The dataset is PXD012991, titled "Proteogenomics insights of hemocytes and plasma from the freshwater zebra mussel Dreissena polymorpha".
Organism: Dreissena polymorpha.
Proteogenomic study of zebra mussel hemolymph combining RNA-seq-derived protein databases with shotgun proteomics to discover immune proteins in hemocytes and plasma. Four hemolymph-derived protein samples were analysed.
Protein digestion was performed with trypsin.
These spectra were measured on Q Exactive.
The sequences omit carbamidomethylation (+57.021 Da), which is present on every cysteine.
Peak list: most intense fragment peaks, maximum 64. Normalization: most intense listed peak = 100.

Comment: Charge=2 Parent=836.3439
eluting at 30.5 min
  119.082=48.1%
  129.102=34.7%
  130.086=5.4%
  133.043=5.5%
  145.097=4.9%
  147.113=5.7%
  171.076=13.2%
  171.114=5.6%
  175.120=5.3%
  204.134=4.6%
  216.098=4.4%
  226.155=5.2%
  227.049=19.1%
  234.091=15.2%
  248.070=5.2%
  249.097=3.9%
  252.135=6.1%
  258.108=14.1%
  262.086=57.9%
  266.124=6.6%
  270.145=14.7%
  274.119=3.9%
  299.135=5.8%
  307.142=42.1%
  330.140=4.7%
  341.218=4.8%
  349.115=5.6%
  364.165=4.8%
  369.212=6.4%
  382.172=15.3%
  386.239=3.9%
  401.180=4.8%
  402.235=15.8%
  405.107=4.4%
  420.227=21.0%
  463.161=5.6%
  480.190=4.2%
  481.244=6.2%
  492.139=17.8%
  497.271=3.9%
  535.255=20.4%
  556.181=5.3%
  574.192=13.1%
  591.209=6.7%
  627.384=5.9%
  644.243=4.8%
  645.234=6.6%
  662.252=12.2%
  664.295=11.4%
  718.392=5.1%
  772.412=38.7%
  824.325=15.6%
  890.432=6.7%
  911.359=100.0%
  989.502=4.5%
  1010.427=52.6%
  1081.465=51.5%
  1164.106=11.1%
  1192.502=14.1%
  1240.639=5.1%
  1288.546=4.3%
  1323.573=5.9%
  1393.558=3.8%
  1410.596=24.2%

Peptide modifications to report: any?
None to report.

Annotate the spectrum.
  147.11 y1 +K
  307.14 y2 +C
  420.23 y3 +L
  535.26 y4 +D
  664.30 y5 +E
  824.33 y6 +C
  911.36 y7 +S
  1010.43 y8 +V
  1081.47 y9 +A
  1323.57 y11 +NQ
  1410.60 y12 +S
  262.09 b2 +TC
  349.12 b3 +S
  463.16 b4 +N
  662.25 b6 +QA
  129.10 y1-H2O
  130.09 y1-NH3
  1192.50 y10-NH3
  1393.56 y12-NH3
  574.19 b5-NH3
  644.24 b6-H2O
  645.23 b6-NH3
  234.09 a2
  171.11 int AV
  248.07 int CS
  330.14 int SNQ
  401.18 int SNQA
  405.11 int CED
  492.14 int SCED
  133.04 imm(C(cam))

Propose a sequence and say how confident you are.
1. TCSNQAVSCEDLCK: 0.99

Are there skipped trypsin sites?
No missed sites.